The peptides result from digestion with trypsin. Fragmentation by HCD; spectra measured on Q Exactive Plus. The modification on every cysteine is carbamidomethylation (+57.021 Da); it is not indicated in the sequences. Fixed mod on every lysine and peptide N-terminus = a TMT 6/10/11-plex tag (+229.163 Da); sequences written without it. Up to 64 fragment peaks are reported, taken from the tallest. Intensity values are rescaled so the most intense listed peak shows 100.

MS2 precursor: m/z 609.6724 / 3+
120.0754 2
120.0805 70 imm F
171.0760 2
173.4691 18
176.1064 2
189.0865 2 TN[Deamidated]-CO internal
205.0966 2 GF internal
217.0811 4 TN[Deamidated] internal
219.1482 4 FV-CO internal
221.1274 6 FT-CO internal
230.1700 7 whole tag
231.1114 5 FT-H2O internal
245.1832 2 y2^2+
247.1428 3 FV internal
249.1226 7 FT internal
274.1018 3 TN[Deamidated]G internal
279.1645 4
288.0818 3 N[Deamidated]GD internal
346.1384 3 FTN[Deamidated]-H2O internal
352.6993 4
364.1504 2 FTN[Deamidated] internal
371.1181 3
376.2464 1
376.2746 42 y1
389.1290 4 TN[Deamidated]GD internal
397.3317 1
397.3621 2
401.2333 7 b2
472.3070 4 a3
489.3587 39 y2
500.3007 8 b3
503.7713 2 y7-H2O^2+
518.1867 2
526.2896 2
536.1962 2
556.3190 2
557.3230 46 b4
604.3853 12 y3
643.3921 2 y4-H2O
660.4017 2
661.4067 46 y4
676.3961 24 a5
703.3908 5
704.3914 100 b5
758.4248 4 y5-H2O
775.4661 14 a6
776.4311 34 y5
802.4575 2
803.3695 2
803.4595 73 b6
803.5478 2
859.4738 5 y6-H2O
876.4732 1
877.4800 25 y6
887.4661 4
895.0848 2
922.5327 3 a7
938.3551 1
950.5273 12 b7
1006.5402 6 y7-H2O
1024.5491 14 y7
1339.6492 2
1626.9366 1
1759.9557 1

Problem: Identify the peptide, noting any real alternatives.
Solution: {"GNVGFVFTN[Deamidated]GDLK": "99%"}

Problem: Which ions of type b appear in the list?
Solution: b2, b3, b4, b5, b6 and b7.